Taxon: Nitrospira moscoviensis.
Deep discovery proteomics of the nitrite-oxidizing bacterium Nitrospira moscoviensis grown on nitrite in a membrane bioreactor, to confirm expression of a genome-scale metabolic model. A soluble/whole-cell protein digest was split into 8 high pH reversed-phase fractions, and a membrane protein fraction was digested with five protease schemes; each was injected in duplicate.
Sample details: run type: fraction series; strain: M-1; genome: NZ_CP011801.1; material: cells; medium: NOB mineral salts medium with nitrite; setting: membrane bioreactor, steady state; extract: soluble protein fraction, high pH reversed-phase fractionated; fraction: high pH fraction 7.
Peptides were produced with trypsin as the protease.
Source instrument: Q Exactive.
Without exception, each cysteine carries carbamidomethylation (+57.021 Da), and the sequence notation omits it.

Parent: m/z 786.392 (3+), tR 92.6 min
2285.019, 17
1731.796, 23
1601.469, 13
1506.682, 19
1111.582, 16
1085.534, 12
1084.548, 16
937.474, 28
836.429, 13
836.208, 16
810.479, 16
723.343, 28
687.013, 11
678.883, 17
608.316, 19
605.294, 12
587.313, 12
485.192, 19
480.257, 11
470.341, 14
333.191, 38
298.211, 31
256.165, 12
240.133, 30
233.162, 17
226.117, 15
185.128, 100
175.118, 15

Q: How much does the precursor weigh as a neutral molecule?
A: 2356.154 Da, which is the difference m/z − 1.00728 multiplied by 3.

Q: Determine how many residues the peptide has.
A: 20 amino acid residues.

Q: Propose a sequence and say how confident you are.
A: ALLAEKPQSGDYFTLDQFWK
Confidence: 99%

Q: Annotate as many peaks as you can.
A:
b2	185.128
int(PQ)	226.117
b3	298.211
y2	333.191
y3	480.257
y4	608.316
y5	723.343
y6	836.429
y7	937.474
y8	1084.548
y12	1506.682
y14	1731.796

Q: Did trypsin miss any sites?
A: No site was missed.

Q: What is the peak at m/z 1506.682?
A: The ion observed at m/z 1506.682 is y12. It represents the last 12 residues (SGDYFTLDQFWK), charge 1+.

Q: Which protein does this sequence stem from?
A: Uncharacterized protein (NITMOv2_0363, A0A0K2G7F4), residues 42 to 61.

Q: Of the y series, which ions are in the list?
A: y2, y3, y4, y5, y6, y7, y8, y12 and y14.